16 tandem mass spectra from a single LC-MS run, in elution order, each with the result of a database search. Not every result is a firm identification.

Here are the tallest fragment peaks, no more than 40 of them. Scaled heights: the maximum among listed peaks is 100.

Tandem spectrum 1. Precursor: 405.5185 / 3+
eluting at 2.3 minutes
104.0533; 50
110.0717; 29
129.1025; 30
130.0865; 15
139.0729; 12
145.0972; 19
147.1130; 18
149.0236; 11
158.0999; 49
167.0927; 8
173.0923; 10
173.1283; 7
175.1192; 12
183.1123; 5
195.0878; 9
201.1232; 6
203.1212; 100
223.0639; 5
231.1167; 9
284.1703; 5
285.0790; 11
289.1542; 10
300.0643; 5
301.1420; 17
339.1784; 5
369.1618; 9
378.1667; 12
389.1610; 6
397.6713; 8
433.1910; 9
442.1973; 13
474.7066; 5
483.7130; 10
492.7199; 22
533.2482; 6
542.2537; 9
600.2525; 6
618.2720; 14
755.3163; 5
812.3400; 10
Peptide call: MVTAGHSC[Carbamidomethyl]SHK [almost certain, 99%]
Share of listed intensity explained: 75%
Precursor neutral mass: 1213.534 Da
Cleavage: one end was not made by the enzyme
Fragment matches: imm. M 104.05 | imm. H 110.07 | y(1)-H2O 129.10 | y(1)-NH3 130.09 | internal TA-CO 145.10 | y(1) 147.11 | internal GH-CO 167.09 | internal TA 173.09 | internal VT-CO 173.13 | internal VT-H2O 183.11 | internal GH 195.09 | internal VT 201.12 | a(2) 203.12 | b(2) 231.12 | y(2) 284.17 | y(6)-H2O++ 369.16 | y(6)++ 378.17 | y(7)-H2O++ 397.67 | y(8)-H2O++ 433.19 | y(8)++ 442.20 | y(9)-H2O++ 483.71 | y(9)++ 492.72 | y(10)-H2O++ 533.25 | y(10)++ 542.25 | y(5)-H2O 600.25 | y(5) 618.27 | y(6) 755.32 | y(7) 812.34

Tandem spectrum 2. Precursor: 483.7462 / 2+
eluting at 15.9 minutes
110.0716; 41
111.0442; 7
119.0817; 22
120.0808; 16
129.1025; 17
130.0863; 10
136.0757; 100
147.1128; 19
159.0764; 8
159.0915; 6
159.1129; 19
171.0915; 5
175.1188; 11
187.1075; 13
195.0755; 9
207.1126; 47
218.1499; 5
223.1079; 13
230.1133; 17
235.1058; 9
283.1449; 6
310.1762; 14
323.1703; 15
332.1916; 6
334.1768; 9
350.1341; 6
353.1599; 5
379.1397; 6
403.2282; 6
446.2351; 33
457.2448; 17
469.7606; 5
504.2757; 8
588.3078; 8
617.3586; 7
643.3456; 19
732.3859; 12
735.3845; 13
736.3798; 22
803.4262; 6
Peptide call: YADLTANAK [almost certain, 99%]
Share of listed intensity explained: 42%
Precursor neutral mass: 965.478 Da
Cleavage: one end was not made by the enzyme
Fragment matches: y(1)-H2O 129.10 | y(1)-NH3 130.09 | imm. Y 136.08 | y(1) 147.11 | a(2) 207.11 | y(2) 218.15 | b(2) 235.11 | y(3) 332.19 | b(3) 350.13 | y(4) 403.23 | y(5) 504.28 | y(6) 617.36 | y(7) 732.39 | y(8) 803.43

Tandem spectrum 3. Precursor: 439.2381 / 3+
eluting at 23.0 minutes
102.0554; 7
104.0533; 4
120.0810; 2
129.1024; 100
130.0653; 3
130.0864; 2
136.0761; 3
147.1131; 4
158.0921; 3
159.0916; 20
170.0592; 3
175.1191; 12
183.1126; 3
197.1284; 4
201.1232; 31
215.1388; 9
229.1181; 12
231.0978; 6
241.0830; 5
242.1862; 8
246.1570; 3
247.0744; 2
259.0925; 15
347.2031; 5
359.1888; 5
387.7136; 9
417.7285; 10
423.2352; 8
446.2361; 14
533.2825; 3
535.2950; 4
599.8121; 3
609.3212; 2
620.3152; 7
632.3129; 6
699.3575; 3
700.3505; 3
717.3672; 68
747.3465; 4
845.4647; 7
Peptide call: VEEIKPSWTAR [almost certain, 99%]
Share of listed intensity explained: 55%
Species: Salmo salar
Precursor neutral mass: 1314.692 Da
Fragment matches: imm. E 102.06 | y(1)-NH3 158.09 | imm. W 159.09 | y(1) 175.12 | a(2) 201.12 | b(2) 229.12 | internal EE-CO 231.10 | internal EE-H2O 241.08 | internal IK 242.19 | y(2) 246.16 | internal EE 259.09 | y(3) 347.20 | y(6)++ 359.19 | y(7)++ 423.24 | y(4) 533.28 | y(9)-H2O++ 535.30 | y(10)-H2O++ 599.81 | y(5) 620.32 | y(6)-H2O 699.36 | y(6) 717.37 | y(7) 845.46

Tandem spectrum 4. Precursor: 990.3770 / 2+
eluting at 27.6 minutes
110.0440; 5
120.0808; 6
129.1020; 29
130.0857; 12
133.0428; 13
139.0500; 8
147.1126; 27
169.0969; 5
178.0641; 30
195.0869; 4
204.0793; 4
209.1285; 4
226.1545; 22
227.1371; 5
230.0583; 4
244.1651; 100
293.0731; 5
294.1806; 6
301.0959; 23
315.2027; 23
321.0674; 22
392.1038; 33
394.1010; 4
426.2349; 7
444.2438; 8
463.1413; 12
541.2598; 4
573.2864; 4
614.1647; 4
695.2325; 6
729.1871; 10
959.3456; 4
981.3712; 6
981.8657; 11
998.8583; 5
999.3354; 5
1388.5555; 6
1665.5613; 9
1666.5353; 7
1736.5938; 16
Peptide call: C[Carbamidomethyl]C[Carbamidomethyl]AAEDQAAC[Carbamidomethyl]FTEEAPK plus a sodium ion in place of a proton (+21.982 Da), site not determined [highly likely, 90%]
Precursor neutral mass: 1978.739 Da
Fragment matches: imm. F 120.08 | y(1)-H2O 129.10 | y(1)-NH3 130.09 | a(1) 133.04 | y(1) 147.11 | internal AP 169.10 | y(2)-H2O 226.15 | y(2)-NH3 227.14 | y(2) 244.17 | a(2) 293.07 | y(3) 315.20 | b(2) 321.07 | b(3) 392.10 | y(4)-H2O 426.23 | y(4) 444.24 | b(4) 463.14 | y(5) 573.29 | b(6) 729.19 | prec-H2O++ 981.37 | prec-NH3++ 981.87 | b(14) 1665.56 | b(15) 1736.59

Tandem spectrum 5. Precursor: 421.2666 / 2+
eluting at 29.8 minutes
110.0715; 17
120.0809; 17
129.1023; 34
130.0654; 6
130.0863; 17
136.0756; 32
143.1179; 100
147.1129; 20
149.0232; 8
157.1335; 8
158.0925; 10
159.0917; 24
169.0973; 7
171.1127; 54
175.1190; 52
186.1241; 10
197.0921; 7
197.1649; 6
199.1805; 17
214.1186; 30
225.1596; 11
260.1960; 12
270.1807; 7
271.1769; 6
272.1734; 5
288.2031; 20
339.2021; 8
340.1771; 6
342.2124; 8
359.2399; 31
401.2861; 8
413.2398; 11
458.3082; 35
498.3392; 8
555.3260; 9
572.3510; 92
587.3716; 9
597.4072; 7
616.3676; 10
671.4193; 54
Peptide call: GLVNVALR [almost certain, 99%]
Share of listed intensity explained: 62%
Species: Salmo salar
Precursor neutral mass: 840.519 Da
Cleavage: one end was not made by the enzyme
Fragment matches: a(2) 143.12 | y(1)-NH3 158.09 | b(2) 171.11 | y(1) 175.12 | internal VN-CO 186.12 | internal VN 214.12 | b(3) 270.18 | y(2)-NH3 271.18 | y(2) 288.20 | y(3)-NH3 342.21 | y(3) 359.24 | y(4) 458.31 | y(5)-NH3 555.33 | y(5) 572.35 | y(6) 671.42

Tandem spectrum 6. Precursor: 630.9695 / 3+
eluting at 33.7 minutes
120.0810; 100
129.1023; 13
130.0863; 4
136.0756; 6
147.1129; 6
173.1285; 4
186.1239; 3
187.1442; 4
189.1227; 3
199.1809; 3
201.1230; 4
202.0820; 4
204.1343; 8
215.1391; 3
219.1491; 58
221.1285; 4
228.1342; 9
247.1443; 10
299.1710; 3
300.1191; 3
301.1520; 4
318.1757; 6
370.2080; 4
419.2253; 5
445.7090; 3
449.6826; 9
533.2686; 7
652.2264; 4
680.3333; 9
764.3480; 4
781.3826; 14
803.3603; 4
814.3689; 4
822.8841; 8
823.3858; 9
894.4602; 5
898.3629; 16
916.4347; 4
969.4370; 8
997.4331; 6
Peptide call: FVSNNEANVLTFNTNGK and a sodium ion in place of a proton (+21.982 Da), position not fixed by the fragments [highly likely, 90%]
Precursor neutral mass: 1889.887 Da
Fragment matches: imm. F 120.08 | y(1)-H2O 129.10 | y(1)-NH3 130.09 | y(1) 147.11 | y(2)-H2O 186.12 | internal LT-CO 187.14 | internal SN 202.08 | y(2) 204.13 | internal LT 215.14 | a(2) 219.15 | b(2) 247.14 | y(3)-NH3 301.15 | y(3) 318.18 | y(4) 419.23 | y(5) 533.27 | y(6) 680.33 | y(7)-NH3 764.35 | y(7) 781.38 | y(15)-NH3++ 814.37 | y(15)++ 822.88 | y(15)++ 13C 823.39 | y(8) 894.46 | b(8) 898.36 | a(9) 969.44 | b(9) 997.43

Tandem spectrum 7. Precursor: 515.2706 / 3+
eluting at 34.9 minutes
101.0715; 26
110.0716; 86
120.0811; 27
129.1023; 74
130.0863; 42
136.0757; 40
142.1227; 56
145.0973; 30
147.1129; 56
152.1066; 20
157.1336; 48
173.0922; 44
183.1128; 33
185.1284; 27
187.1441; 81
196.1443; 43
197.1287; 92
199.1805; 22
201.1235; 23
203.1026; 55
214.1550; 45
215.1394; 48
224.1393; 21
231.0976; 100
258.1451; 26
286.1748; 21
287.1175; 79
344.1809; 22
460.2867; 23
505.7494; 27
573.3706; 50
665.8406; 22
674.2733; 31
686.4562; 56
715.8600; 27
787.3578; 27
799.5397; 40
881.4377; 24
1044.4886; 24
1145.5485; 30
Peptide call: ITALTYEVNELQK with a sodium ion in place of a proton (+21.982 Da); the site is not settled [highly likely, 90%]
Species: Salmo salar
Precursor neutral mass: 1542.790 Da
Fragment matches: imm. Q 101.07 | y(1)-H2O 129.10 | y(1)-NH3 130.09 | imm. Y 136.08 | y(1) 147.11 | a(2) 187.14 | b(2)-H2O 197.13 | b(2) 215.14 | y(2)-NH3 258.15 | b(3) 286.17 | y(12)++ 715.86 | y(7) 881.44 | y(8) 1044.49 | y(9) 1145.55

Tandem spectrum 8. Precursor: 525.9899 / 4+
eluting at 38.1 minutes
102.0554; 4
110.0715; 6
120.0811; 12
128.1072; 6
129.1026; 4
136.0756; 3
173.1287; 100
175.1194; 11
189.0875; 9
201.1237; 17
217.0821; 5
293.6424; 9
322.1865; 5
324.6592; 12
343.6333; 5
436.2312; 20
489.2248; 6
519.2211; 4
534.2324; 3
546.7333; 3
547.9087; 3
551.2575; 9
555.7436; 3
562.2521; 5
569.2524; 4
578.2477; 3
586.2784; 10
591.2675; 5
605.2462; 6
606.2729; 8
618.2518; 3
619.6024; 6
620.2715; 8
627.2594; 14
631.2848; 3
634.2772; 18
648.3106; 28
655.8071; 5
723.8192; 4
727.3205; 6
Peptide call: unassigned
Precursor neutral mass: 2099.930 Da

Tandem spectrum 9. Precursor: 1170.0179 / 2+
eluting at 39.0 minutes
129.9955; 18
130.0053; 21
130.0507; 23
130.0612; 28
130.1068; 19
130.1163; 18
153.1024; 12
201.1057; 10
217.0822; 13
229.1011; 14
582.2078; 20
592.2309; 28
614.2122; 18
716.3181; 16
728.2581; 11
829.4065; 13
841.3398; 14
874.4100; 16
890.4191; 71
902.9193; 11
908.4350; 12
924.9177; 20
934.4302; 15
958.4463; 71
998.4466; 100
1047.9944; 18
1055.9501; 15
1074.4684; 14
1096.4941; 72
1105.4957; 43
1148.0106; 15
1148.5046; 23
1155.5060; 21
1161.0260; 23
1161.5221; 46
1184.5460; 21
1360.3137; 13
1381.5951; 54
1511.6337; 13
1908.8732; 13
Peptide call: VEDTDRLEPEVSQLNPMTDE with a sodium ion in place of a proton (+21.982 Da); the site is not settled [highly likely, 90%]
Species: Salmo salar
Precursor neutral mass: 2338.021 Da
Fragment matches: y(1)-H2O 130.05 | internal PM-CO 201.11 | internal DT 217.08 | internal PM 229.10 | y(5) 614.21 | b(6) 716.32 | y(6) 728.26 | b(7) 829.41 | y(7) 841.34 | y(15)++ 890.42 | b(8) 958.45 | y(17)++ 998.45 | y(18)++ 1055.95 | b(19)++ 1096.49 | y(10) 1155.51 | prec-H2O++ 1161.03 | prec-NH3++ 1161.52 | b(10) 1184.55 | y(12) 1381.60

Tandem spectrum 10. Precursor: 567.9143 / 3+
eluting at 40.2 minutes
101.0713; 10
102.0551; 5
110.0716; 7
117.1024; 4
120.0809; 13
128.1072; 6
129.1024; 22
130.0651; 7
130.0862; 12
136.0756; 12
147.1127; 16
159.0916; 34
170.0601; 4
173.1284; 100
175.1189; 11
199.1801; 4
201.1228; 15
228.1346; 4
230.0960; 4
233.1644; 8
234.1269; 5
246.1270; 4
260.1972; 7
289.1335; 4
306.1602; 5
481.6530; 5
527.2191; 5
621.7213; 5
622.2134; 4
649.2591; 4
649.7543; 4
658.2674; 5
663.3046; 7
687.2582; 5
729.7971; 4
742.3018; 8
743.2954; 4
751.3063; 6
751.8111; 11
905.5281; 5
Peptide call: TVWFDC[Carbamidomethyl]DLTHEIK plus a calcium ion in place of two protons (+37.947 Da), site not determined [about even, 40%]
Precursor neutral mass: 1700.721 Da
Fragment matches: imm. E 102.06 | imm. H 110.07 | imm. F 120.08 | y(1)-H2O 129.10 | y(1)-NH3 130.09 | y(1) 147.11 | imm. W 159.09 | a(2) 173.13 | b(2) 201.12 | y(2) 260.20 | y(8)++ 527.22 | y(10)-H2O++ 649.26 | y(10)-NH3++ 649.75 | y(10)++ 658.27 | y(11)-H2O++ 742.30 | y(11)++ 751.31 | y(11)++ 13C 751.81

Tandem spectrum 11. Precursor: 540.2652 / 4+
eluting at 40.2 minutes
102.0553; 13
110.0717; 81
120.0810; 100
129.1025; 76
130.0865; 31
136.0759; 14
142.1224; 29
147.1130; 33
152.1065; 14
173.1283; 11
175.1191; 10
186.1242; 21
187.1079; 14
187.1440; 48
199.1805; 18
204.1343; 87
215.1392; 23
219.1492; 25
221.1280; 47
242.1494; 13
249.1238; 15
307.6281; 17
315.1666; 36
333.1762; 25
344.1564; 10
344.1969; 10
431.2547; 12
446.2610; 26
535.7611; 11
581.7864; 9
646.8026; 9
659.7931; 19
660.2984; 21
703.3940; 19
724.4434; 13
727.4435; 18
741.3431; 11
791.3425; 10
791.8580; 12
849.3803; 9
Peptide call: LTFVDTPTIYEHGSIIEGK plus a calcium ion in place of two protons (+37.947 Da), site not determined [about even, 40%]
Precursor neutral mass: 2157.032 Da
Fragment matches: imm. E 102.06 | imm. H 110.07 | imm. F 120.08 | y(1)-H2O 129.10 | y(1)-NH3 130.09 | imm. Y 136.08 | y(1) 147.11 | y(2)-H2O 186.12 | y(2)-NH3 187.11 | a(2) 187.14 | y(2) 204.13 | b(2) 215.14 | internal TF-CO 221.13 | internal TF 249.12 | y(3)-H2O 315.17 | y(3) 333.18 | b(3)-H2O 344.20 | y(4) 446.26 | prec-H2O++++ 535.76 | y(7) 703.39 | y(13)++ 741.34 | b(14)-H2O++ 791.34 | y(15)++ 849.38

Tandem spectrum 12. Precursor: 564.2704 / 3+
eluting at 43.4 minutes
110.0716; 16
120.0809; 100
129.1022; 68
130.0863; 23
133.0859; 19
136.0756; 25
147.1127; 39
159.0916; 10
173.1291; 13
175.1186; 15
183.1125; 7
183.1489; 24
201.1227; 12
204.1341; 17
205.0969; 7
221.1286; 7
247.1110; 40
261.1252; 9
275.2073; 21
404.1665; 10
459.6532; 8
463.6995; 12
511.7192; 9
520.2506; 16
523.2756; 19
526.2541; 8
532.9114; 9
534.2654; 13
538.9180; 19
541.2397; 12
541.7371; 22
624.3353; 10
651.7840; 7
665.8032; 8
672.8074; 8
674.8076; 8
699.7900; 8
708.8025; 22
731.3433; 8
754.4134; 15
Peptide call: NPLEEVSFISFDKK, carrying a calcium ion in place of two protons (+37.947 Da) at an undetermined site [about even, 40%]
Precursor neutral mass: 1689.789 Da
Fragment matches: imm. F 120.08 | y(1)-H2O 129.10 | y(1)-NH3 130.09 | y(1) 147.11 | y(2) 275.21 | y(13)+++ 526.25 | y(5) 624.34 | y(11)-H2O++ 674.81 | y(12)-H2O++ 731.34

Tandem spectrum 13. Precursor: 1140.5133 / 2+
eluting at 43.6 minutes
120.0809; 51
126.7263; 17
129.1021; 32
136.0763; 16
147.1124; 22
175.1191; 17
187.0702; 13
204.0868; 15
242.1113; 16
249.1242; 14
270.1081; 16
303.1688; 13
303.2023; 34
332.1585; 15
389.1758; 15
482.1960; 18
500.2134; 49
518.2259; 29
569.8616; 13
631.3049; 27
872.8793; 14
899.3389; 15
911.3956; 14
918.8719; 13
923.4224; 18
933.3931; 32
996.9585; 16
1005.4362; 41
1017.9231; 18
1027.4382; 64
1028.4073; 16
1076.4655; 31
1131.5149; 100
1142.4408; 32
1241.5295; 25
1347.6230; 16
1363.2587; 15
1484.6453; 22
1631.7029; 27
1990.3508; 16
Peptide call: EGTFTLFDKVDAGMC[Carbamidomethyl]GPEGVK with a sodium ion in place of a proton (+21.982 Da) (unlocalised) [highly likely, 90%]
Species: Salmo salar
Precursor neutral mass: 2279.012 Da
Fragment matches: imm. F 120.08 | y(1)-H2O 129.10 | y(1) 147.11 | b(2) 187.07 | internal TF 249.12 | b(3)-H2O 270.11 | y(3) 303.20 | b(5)-H2O 518.23 | b(6)-H2O 631.30 | y(17)++ 923.42 | y(18)++ 996.96 | b(19)++ 1017.92 | y(10) 1027.44 | prec-H2O++ 1131.51 | y(11) 1142.44 | y(12) 1241.53 | y(14) 1484.65 | y(15) 1631.70

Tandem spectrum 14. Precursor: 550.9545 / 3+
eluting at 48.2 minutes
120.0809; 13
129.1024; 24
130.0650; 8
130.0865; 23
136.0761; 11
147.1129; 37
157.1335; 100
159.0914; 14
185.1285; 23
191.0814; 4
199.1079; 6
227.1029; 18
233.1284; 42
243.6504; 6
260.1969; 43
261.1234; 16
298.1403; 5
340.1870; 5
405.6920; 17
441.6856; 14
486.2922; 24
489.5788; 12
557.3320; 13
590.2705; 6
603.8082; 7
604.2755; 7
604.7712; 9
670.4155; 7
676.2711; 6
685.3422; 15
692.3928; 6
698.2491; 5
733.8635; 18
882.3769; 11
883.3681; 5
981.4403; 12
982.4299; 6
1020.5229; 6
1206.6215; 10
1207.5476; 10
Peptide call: ALPYWNDVIAPEIK and a sodium ion in place of a proton (+21.982 Da), position not fixed by the fragments [highly likely, 90%]
Precursor neutral mass: 1649.842 Da
Fragment matches: y(1)-H2O 129.10 | y(1)-NH3 130.09 | imm. Y 136.08 | y(1) 147.11 | a(2) 157.13 | imm. W 159.09 | b(2) 185.13 | internal PE-CO 199.11 | internal PE 227.10 | internal PY-CO 233.13 | y(4)++ 243.65 | y(2) 260.20 | internal PY 261.12 | internal APE 298.14 | internal PEI 340.19 | y(4) 486.29 | y(12)+++ 489.58 | y(5) 557.33 | y(10)++ 603.81 | y(6) 670.42 | y(11)++ 685.34 | y(12)++ 733.86 | b(7) 882.38 | b(8) 981.44 | y(9) 1020.52 | y(10) 1206.62

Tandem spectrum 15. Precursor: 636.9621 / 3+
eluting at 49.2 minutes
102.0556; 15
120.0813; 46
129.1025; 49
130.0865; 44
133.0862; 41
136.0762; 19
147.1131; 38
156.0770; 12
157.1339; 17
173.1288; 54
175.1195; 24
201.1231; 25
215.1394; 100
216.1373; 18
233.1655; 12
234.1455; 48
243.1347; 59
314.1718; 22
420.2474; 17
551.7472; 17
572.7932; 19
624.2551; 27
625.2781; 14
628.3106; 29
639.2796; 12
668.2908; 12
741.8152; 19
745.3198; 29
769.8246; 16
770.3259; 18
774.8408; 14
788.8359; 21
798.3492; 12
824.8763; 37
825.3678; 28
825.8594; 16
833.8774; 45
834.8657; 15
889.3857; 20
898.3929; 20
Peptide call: LEALFGEQGFFPDSVSK with a calcium ion in place of two protons (+37.947 Da) (unlocalised) [highly likely, 90%]
Species: Salmo salar
Precursor neutral mass: 1907.864 Da
Fragment matches: imm. E 102.06 | imm. F 120.08 | y(1)-H2O 129.10 | y(1)-NH3 130.09 | y(1) 147.11 | a(2) 215.14 | y(2)-H2O 216.14 | y(2) 234.15 | b(2) 243.13 | b(3) 314.17 | y(4) 420.25 | y(13)++ 741.82 | y(15)-H2O++ 824.88 | y(15)-NH3++ 825.37 | y(15)++ 833.88 | y(16)-H2O++ 889.39 | y(16)++ 898.39

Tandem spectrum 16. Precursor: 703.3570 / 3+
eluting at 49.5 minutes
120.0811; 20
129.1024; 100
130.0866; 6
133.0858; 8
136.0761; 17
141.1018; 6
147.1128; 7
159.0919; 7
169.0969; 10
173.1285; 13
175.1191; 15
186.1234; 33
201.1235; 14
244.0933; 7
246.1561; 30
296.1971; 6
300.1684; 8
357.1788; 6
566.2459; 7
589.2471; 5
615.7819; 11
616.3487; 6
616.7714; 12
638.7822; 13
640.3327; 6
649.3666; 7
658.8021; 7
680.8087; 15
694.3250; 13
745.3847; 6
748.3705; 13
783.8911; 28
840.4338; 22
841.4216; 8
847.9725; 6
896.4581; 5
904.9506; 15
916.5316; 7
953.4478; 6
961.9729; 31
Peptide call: GKNEIASEISALQEQLEAR with a sodium ion in place of a proton (+21.982 Da); the site is not settled [highly likely, 90%]
Species: Salmo salar
Precursor neutral mass: 2107.049 Da
Fragment matches: b(2)-NH3 169.10 | internal IS-CO 173.13 | y(1) 175.12 | b(2) 186.12 | internal IS 201.12 | internal NE 244.09 | y(2) 246.16 | b(3) 300.17 | internal NEI 357.18 | y(5) 616.35 | y(6) 745.38 | y(13)++ 748.37 | y(14)++ 783.89 | y(15)++ 840.43 | y(16)++ 904.95 | y(17)-NH3++ 953.45 | y(17)++ 961.97

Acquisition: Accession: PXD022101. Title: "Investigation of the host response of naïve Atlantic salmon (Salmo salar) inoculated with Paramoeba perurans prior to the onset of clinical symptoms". Material from Salmo salar was analysed. Recorded for this sample: material: blood serum. Protein cleavage by trypsin. Mass spectrometer Q Exactive, fragmentation HCD.